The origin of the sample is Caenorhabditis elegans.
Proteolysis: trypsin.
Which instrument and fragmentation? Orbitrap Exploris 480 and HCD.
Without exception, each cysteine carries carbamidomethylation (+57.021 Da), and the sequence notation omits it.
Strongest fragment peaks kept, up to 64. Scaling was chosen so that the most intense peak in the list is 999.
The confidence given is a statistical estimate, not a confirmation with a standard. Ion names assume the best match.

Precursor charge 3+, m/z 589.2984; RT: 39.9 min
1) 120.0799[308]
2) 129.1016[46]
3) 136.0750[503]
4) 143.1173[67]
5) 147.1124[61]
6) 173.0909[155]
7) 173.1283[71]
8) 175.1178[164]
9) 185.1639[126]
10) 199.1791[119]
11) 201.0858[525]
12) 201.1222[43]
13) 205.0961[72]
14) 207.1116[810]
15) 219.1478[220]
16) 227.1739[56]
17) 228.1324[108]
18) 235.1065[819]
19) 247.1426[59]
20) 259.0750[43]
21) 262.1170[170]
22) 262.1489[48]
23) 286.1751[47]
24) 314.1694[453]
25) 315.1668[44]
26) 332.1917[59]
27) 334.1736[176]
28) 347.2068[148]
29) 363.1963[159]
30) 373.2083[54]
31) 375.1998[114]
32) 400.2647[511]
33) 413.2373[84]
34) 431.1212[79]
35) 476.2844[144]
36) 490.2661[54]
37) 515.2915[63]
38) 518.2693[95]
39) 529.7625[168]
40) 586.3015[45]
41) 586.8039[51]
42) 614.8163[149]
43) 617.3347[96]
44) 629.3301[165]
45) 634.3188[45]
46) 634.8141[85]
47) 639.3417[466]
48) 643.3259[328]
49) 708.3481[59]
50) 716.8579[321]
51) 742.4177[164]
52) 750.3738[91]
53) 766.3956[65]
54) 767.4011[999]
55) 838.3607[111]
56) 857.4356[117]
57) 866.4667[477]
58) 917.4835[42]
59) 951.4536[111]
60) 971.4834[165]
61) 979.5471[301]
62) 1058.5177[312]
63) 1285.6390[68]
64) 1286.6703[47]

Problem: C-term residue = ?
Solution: Arginine (R).

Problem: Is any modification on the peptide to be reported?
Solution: No, there is none to report.

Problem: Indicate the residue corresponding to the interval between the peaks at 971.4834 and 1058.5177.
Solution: Gap: 87.0343 | Match: serine (S) | Residue mass: 87.0320

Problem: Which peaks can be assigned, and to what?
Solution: 175.1178 -> y1, 400.2647 -> y3, 515.2915 -> y4, 629.3301 -> y5, 315.1668 -> y5++, 742.4177 -> y6, 857.4356 -> y7, 971.4834 -> y8, 1058.5177 -> y9, 529.7625 -> y9++, 586.3015 -> y10++, 614.8163 -> y11++, 1285.6390 -> y12, 643.3259 -> y12++, 716.8579 -> y13++, 766.3956 -> y14++, 235.1065 -> b2, 334.1736 -> b3, 363.1963 -> y6-NH3++, 634.3188 -> y12-H2O++, 634.8141 -> y12-NH3++, 708.3481 -> y13-NH3++, 207.1116 -> a2, 173.1283 -> LS-CO internal, 201.1222 -> LS internal, 205.0961 -> FG internal, 219.1478 -> VF-CO internal, 228.1324 -> LN internal, 247.1426 -> VF internal, 262.1170 -> FGG internal, 375.1998 -> FGGL internal, 120.0799 -> immonium F, 136.0750 -> immonium Y, 586.8039 -> y10++ isotope

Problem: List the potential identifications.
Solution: AYVFGGLSNDLNDPKR
Certainty: firm, 99%
Lower-ranked matches: none found

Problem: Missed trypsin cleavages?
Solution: 1 found, after K15.